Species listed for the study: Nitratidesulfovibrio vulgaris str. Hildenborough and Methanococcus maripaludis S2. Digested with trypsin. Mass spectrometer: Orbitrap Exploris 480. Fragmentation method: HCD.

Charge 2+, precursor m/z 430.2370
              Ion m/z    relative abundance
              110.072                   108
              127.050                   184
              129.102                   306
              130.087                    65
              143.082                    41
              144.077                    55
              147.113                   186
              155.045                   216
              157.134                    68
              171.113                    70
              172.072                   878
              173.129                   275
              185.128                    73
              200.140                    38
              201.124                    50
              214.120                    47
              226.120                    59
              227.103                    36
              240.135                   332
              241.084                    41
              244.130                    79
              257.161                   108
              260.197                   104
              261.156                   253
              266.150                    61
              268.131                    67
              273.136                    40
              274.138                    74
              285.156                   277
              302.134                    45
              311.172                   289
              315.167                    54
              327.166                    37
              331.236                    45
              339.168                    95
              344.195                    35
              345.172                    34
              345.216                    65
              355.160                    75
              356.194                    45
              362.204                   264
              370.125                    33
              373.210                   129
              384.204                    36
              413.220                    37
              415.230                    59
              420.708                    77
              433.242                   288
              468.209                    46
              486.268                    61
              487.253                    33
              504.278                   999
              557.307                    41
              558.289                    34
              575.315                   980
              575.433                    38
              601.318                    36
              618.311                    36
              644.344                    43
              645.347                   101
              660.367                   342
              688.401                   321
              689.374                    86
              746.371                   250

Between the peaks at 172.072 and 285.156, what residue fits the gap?
For a gap of 113.084, the match is leucine or isoleucine (L/I), with residue mass 113.084.

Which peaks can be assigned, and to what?
y5 = 504.278, y6 = 575.315, b2 = 172.072, y7 = 688.401, y1-H2O = 129.102, y4 = 433.242, b3 = 285.156, y3 = 362.204, y2 = 261.156, b2-NH3 = 155.045, y1 = 147.113, a3 = 257.161, b4-NH3 = 339.168, y2-NH3 = 244.130, int LA = 185.128, int LA-CO = 157.134, b3-NH3 = 268.131, y1-NH3 = 130.087, y5-H2O = 486.268, y4-H2O = 415.230, a2 = 144.077, int AAAT = 315.167, int AAA = 214.120, b4 = 356.194, y6-H2O = 557.307, int AA = 143.082, y3-H2O = 344.195, y6-NH3 = 558.289, y5-NH3 = 487.253

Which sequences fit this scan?
GNLAAATNK
Confidence in the match: 99%